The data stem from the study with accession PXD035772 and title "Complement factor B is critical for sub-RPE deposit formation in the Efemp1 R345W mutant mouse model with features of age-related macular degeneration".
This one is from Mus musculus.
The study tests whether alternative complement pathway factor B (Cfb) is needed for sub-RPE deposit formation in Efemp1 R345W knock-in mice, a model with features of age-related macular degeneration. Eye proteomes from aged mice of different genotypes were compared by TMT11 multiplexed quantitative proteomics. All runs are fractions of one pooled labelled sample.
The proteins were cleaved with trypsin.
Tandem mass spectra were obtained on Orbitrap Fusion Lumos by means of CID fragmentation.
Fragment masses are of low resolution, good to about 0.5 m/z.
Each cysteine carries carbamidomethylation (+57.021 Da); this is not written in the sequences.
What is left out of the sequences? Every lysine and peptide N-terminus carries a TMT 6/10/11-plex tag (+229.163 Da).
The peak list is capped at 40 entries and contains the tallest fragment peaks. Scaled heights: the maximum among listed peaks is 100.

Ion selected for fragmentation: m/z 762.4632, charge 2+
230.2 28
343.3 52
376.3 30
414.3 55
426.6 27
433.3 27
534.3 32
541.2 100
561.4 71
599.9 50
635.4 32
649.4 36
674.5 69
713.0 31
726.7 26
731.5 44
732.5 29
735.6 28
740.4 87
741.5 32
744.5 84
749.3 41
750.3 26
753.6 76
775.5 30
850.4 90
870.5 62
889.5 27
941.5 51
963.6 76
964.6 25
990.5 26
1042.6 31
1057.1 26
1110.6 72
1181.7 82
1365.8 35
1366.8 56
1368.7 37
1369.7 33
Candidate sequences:
- LAFLTNTTGK	99%
Modified residues: only the fixed ones
Calculated monoisotopic mass: 1522.9125 Da
Mass error: -0.4 ppm
Explained intensity: 50%
Protein: 1-phosphatidylinositol 4,5-bisphosphate phosphodiesterase (Plcb4, Q91UZ1)
Residues: 154-163
Observed mass: 1522.912 Da
Order not shown by the fragments: none
Peak labels: y6 (850.4), y9 (1181.7), y7 (963.6), prec-H2O²⁺ (753.6), y8 (1110.6), b3 (561.4), b4 (674.5), b2 (414.3), b1 (343.3), y5 (749.3), y3 (534.3), y4 (635.4), y1 (376.3), b5 (775.5), y2 (433.3), b6 (889.5), b7 (990.5), y5 13C (750.3), y7 13C (964.6)